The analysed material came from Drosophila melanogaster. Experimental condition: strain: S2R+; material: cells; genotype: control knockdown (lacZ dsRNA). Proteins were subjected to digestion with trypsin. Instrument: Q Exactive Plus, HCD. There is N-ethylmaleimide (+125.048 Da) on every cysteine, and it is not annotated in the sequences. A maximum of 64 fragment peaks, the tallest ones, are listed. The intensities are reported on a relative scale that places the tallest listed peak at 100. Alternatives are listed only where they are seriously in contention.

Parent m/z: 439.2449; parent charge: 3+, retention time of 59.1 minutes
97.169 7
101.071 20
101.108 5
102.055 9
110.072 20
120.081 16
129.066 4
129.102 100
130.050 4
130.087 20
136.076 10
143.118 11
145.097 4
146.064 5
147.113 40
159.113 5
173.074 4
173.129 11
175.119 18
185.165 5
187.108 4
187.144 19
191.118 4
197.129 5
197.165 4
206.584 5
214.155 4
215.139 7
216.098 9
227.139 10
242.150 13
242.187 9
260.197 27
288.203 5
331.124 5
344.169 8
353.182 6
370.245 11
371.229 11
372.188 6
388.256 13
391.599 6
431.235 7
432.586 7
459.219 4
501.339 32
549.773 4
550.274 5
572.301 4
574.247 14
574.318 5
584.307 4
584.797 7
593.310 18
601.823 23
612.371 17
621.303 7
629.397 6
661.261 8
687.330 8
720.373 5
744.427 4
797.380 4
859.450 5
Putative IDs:
1. IKSQDDQLQLK	very high, 99%
Modifications: none
Chemical formula: C56H98N16O20
Theoretical neutral mass: 1314.7143 Da
Intensity explained: 56%
Bonds covered: 9 of 10
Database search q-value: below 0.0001
Order taken from the database: S3-Q4
Fragment assignments:
Q immonium 101.071
K immonium 101.108
y1-H2O 129.102
y1-NH3 130.087
y1 147.113
b2 242.187
y2 260.197
int(SQD) 331.124
b6 2+ 344.169
y3-H2O 370.245
y3-NH3 371.229
y3 388.256
int(KSQD) 459.219
y4 501.339
b5 572.301
y10-NH3 2+ 593.310
y10 2+ 601.823
y5-NH3 612.371
y5 629.397
b6 687.330
y6 744.427
b7-H2O 797.380
y7 859.450